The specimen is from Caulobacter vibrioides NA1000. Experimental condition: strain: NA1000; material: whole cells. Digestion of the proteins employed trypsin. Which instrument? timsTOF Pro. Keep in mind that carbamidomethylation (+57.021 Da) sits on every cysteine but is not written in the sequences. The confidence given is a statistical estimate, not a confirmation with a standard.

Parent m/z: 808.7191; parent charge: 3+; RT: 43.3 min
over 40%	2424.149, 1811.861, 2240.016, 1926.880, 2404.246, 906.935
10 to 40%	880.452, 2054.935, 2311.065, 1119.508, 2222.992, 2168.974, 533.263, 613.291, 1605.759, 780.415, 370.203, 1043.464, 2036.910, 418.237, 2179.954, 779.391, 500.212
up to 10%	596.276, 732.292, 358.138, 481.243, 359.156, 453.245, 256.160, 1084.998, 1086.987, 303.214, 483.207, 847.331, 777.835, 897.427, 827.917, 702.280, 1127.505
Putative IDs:
- IAANQDPEGFWDSLTFVDDKR, secure
Error: -1.6 ppm | Intensity explained: 72% | Cleavages seen: 12 of 20 | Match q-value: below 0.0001 | Protein's organism: Caulobacter vibrioides | Neutral mass: 2423.135 Da | Order taken from the database: P7-F10, W11-L14, F16-V17, K20-R21
Assigned peaks: [(303.21, "y2+"), (418.24, "y3+"), (533.26, "y4+"), (779.39, "y6+"), (880.45, "y7+"), (1811.86, "y15+"), (1926.88, "y16+"), (2054.94, "y17+"), (2168.97, "y18+"), (1085.00, "y18++"), (2240.02, "y19+"), (2311.07, "y20+"), (370.20, "b4+"), (613.29, "b6+"), (1043.46, "b10+"), (897.43, "y15-H2O++"), (2036.91, "y17-H2O+"), (2222.99, "y19-NH3+"), (481.24, "b5-NH3+"), (596.28, "b6-NH3+"), (2424.15, "parent+"), (359.16, "internal DDK"), (732.29, "internal PEGFWD")]